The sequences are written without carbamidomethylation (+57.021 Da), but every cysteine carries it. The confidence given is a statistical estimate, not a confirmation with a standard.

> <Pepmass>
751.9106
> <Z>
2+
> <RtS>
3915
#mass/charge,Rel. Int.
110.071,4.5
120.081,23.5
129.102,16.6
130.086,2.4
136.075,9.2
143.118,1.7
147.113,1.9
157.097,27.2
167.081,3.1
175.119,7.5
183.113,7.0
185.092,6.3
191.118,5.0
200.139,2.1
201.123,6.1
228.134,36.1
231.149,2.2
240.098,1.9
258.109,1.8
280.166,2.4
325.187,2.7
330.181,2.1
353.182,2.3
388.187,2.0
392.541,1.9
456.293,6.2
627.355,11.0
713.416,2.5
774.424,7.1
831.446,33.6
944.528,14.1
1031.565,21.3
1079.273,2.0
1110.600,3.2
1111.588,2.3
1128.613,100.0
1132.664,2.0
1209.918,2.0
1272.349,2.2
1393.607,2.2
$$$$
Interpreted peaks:
175.12 → y1
456.29 → y4
627.36 → y6
774.42 → y7
831.45 → y8
944.53 → y9
1031.57 → y10
1128.61 → y11
157.10 → b2
228.13 → b3
1110.60 → y11-H2O
1111.59 → y11-NH3
129.10 → a2
200.14 → a3
167.08 → int. PS-H2O
183.11 → int. SL-H2O
185.09 → int. PS
201.12 → int. SL
120.08 → imm. F
Leading candidate: GVAFPSLGFGNPALR
Reliability: 0.99
Share of listed intensity explained: 85%
Observed mass: 1501.807 Da
Order not shown by the fragments: G1-V2, G10-N11, P12-L14

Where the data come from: The origin of the sample is Schistosoma mansoni. Proteins were subjected to digestion with trypsin.